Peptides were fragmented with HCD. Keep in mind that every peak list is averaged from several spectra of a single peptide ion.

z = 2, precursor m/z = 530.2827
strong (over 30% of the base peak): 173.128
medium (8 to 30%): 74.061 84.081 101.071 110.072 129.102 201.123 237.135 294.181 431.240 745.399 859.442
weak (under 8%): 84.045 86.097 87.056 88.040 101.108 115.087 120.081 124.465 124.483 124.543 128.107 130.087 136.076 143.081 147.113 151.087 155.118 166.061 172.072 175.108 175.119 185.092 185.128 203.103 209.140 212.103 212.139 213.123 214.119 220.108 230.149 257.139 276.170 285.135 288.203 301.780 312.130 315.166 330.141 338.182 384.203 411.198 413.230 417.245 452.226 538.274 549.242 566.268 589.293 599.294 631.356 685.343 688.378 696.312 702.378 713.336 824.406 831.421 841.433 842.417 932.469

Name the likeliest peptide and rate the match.
TVNGGTVHFK
Match probability: 99%

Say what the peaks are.
74.06 = a1 | 84.08 = immonium K-17 | 87.06 = immonium N | 101.11 = immonium K | 110.07 = immonium H | 120.08 = immonium F | 129.10 = y1-18 | 130.09 = y1-17 | 147.11 = y1 | 172.07 = int NG | 173.13 = a2 | 201.12 = b2 | 209.14 = int VH-28 | 214.12 = int VN | 237.14 = int VH | 257.14 = int HF-28 | 276.17 = y2-18 | 285.14 = int HF | 294.18 = y2 | 315.17 = b3 | 330.14 = int NGGT | 338.18 = int TVH | 384.20 = int VHF | 411.20 = b5-18 | 413.23 = y3-18 | 431.24 = y3 | 631.36 = y5 | 688.38 = y6 | 745.40 = y7 | 841.43 = y8-18 | 842.42 = y8-17 | 859.44 = y8

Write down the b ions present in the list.
b2 and b3.